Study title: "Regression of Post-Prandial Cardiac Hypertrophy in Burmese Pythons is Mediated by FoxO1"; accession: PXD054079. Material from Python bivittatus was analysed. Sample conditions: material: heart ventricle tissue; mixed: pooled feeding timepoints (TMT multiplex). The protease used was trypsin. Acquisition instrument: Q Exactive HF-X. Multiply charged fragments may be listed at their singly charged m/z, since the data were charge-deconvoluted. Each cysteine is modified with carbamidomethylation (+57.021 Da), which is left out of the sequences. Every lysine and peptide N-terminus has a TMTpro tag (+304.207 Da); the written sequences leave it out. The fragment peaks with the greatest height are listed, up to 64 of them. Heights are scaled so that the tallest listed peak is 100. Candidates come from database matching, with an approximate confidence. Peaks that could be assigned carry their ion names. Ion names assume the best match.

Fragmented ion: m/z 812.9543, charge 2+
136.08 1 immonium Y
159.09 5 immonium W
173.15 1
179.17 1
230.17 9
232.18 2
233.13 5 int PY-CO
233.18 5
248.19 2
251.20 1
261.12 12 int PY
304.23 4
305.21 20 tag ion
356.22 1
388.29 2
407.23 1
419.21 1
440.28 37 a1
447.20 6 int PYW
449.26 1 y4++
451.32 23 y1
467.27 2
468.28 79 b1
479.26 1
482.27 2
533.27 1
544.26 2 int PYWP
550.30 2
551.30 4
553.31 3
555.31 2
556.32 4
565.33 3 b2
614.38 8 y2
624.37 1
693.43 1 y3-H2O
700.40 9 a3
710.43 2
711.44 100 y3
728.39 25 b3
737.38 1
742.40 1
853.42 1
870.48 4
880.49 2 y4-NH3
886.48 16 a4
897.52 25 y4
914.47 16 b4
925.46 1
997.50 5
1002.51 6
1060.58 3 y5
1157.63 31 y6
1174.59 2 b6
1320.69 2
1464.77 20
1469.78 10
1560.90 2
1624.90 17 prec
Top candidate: YPYWPYK - 0.99
Molecular formula: C70[13C]14H115N11[15N]4O17
Theoretical neutral mass: 1623.8946 Da
Error: -0.4 ppm
Bonds covered: 6 of 6
Source protein: ATP synthase subunit d, mitochondrial (ATP5PD, A0A9F5MX11)
Measured neutral mass: 1623.894 Da